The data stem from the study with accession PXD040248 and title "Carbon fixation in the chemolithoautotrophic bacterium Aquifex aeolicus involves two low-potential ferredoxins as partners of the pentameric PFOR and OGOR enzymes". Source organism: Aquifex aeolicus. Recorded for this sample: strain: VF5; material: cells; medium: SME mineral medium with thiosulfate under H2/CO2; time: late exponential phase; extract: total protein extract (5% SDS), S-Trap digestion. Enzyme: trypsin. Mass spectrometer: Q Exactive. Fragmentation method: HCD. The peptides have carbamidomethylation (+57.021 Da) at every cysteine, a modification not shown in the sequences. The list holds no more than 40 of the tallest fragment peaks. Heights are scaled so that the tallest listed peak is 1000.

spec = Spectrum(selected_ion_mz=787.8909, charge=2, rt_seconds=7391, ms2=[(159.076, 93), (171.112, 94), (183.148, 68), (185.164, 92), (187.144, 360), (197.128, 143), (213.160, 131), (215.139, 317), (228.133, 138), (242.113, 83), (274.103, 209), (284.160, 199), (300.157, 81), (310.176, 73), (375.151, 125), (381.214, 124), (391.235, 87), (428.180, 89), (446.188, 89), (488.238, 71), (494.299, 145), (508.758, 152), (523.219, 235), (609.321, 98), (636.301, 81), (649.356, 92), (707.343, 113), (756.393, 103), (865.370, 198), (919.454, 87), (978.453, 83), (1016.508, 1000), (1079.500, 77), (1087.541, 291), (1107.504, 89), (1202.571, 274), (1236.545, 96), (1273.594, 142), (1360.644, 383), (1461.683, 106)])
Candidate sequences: {"ITSADAPYFDIAYK": "firm, 99%"}
Chemical formula: C74H107N15O23; Calculated mass: 1573.7664 Da; Error: +0.5 ppm; Intensity explained: 75%; Bonds covered: 11 of 13; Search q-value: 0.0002; Protein: Nicotinate phosphoribosyltransferase (aq_1056, O67155); Protein positions: 310-323; Organism: Aquifex aeolicus; Measured neutral mass: 1573.767 Da; Order taken from the database: S3-A4, Y13-K14
Assigned peaks: 1016.508: y8 | 1360.644: y12 | 187.144: a2 | 215.139: b2 | 1087.541: y9 | 1202.571: y10 | 523.219: internal PYFD | 274.103: internal SAD | 284.160: b3-H2O | 508.758: y8++ | 494.299: y4 | 197.128: b2-H2O | 375.151: internal TSAD | 381.214: y3 | 707.343: internal PYFDIA | 1461.683: y13 | 756.393: y6 | 609.321: y5 | 159.076: internal SA | 919.454: y7 | 300.157: internal DIA | 636.301: internal PYFDI | 310.176: y2 | 488.238: b5